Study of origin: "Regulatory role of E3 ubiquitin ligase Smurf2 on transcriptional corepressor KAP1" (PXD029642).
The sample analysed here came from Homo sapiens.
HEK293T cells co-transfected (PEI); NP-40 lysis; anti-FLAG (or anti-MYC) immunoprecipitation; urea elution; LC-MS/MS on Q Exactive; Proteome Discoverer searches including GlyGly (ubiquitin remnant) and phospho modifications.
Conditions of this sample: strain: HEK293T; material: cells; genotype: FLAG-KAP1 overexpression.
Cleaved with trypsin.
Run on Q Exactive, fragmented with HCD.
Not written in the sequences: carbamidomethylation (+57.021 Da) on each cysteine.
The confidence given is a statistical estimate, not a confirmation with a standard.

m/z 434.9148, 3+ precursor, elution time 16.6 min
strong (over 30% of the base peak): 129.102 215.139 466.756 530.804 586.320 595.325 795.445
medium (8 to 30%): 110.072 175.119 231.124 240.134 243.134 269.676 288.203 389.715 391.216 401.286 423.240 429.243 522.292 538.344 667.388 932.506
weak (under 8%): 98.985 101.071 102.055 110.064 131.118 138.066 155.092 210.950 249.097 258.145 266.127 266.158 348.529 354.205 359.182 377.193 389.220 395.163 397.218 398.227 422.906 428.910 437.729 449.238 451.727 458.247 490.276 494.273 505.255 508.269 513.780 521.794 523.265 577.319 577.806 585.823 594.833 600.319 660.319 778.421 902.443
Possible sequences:
1) IQ(+0.98)KHQEHILR (confident, 98%)
Elemental formula: C57H95N19O16 | Calculated mass: 1301.7204 Da | Mass error: +1.6 ppm | Matched intensity: 79% | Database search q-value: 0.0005 | From protein: Transcription intermediary factor 1-beta (TRIM28, Q13263) | Location: 338-347 | Species: Homo sapiens | Neutral mass: 1301.723 Da
Ions assigned: {"101.071": "Q immonium", "102.055": "E immonium", "110.072": "H immonium", "175.119": "y1", "215.139": "a2", "243.134": "b2", "258.145": "int(Q(+0.98)K)", "266.127": "int(HQ)", "269.676": "y4^2+", "288.203": "y2", "354.205": "b3-17", "389.220": "y6-18^2+", "389.715": "y6-17^2+", "397.218": "y9^3+", "398.227": "y6^2+", "401.286": "y3", "428.910": "precursor-18^3+", "429.243": "precursor-17^3+", "451.727": "b7^2+", "458.247": "y7-17^2+", "466.756": "y7^2+", "490.276": "b4-18", "508.269": "b8^2+", "521.794": "y8-18^2+", "522.292": "y8-17^2+", "523.265": "int(Q(+0.98)KHQ)", "530.804": "y8^2+", "538.344": "y4", "586.320": "y9-18^2+", "595.325": "y9^2+", "667.388": "y5", "778.421": "y6-17", "795.445": "y6", "902.443": "b7", "932.506": "y7"}